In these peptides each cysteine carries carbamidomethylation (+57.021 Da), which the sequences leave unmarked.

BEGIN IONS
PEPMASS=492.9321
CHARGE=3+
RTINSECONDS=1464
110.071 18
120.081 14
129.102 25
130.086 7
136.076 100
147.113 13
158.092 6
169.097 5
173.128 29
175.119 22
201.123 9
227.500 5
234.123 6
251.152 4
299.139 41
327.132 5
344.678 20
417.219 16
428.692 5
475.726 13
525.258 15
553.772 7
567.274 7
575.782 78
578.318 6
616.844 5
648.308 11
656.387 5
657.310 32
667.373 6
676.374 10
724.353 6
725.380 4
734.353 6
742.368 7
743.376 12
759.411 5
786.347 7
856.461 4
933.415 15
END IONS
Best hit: [Acetyl]-TTTIRHFSSGSIK (prob. 90%)
Modifications: acetylation on the N-terminus
Monoisotopic mass: 1475.7732 Da
Intensity explained: 16%
Bond coverage: 5 of 12
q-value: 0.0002
Neutral mass: 1475.774 Da
Residues the ladder does not order: T3-H6, S8-I12
Assigned peaks: 110.07 (immonium H); 120.08 (immonium F); 129.10 (y(1)-H2O); 130.09 (y(1)-NH3); 147.11 (y(1)); 578.32 (y(6)); 616.84 (y(11)++); 667.37 (y(12)++); 725.38 (y(7))

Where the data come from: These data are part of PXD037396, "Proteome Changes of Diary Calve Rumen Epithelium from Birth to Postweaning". The sample was sourced from Bos taurus. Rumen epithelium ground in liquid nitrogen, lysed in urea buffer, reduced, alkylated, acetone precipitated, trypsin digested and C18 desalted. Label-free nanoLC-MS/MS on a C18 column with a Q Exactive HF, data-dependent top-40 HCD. The sample was digested using trypsin. The fragmentation method was HCD, and the measurements were made on Q Exactive HF.